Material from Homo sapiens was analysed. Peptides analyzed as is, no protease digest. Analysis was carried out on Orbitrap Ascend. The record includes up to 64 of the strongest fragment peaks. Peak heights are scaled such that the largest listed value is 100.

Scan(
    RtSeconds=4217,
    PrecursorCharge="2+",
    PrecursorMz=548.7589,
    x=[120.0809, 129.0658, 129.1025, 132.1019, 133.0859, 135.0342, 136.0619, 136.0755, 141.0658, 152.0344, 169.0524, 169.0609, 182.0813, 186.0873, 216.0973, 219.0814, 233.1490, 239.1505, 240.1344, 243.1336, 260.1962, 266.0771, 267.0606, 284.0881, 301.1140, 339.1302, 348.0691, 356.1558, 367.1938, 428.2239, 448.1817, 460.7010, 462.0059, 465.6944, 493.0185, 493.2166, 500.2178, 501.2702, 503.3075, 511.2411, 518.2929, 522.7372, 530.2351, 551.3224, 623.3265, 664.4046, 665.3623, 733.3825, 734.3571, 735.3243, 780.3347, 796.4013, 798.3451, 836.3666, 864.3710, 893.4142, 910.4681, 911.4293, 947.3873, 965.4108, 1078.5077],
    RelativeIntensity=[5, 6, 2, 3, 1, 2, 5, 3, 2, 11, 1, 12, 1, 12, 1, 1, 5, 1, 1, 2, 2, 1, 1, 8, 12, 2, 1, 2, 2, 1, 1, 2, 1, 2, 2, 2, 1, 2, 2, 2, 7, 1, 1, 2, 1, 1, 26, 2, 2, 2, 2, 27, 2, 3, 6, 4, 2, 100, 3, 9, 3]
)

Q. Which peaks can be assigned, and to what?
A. 132.1019 -> y1 +I | 233.1490 -> y2 +T | 518.2929 -> y4 +RE | 665.3623 -> y5 +F | 796.4013 -> y6 +M | 911.4293 -> y7 +D | 186.0873 -> b2 +GQ | 301.1140 -> b3 +D | 735.3243 -> b6 +MFR | 864.3710 -> b7 +E | 965.4108 -> b8 +T | 501.2702 -> y4-NH3 | 893.4142 -> y7-H2O | 511.2411 -> y8-H2O^2 | 169.0609 -> b2-NH3 | 284.0881 -> b3-NH3 | 836.3666 -> a7 | 120.0809 -> imm. F

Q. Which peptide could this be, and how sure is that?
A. GQDMFRETI (confidence 99%)